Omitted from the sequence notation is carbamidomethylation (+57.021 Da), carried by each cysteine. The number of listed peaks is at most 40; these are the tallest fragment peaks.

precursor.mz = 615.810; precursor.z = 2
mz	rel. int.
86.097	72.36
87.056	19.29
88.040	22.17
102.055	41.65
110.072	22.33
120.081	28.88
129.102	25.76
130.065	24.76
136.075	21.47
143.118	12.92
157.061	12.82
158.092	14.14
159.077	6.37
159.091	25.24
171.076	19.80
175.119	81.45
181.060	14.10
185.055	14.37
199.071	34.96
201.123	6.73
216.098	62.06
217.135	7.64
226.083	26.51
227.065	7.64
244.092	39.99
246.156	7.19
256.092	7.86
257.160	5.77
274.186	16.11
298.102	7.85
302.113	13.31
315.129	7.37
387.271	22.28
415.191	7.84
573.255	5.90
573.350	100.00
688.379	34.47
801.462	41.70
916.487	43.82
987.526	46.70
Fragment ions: 175.119 = y1; 274.186 = y2; 387.271 = y3; 573.350 = y4; 688.379 = y5; 801.462 = y6; 916.487 = y7; 987.526 = y8; 244.092 = b2; 315.129 = b3; 158.092 = y1-NH3; 257.160 = y2-NH3; 226.083 = b2-H2O; 227.065 = b2-NH3; 298.102 = b3-NH3; 87.056 = a1; 216.098 = a2; 302.113 = DW internal; 86.097 = Imm-L/I; 88.040 = Imm-D; 102.055 = Imm-E; 159.091 = Imm-W
What it could be:
- NEADLDWLVR (confidence 99%)
Cleavages seen: 8 of 9
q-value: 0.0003

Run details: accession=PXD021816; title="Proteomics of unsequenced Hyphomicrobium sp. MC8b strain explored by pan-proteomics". The sample is from Hyphomicrobium sp. MC8b. Differential label-free shotgun proteomics of the unsequenced dichloromethane-degrading bacterium Hyphomicrobium sp. MC8b grown with dichloromethane or methanol as sole carbon source (five biological replicates each in the study), searched against a pan-proteome database of 13 Hyphomicrobium genomes. The aim was to identify proteins needed for dichloromethane degradation, notably the DcmA dehalogenase. Digestion of the proteins employed trypsin. MS instrument: Q Exactive HF.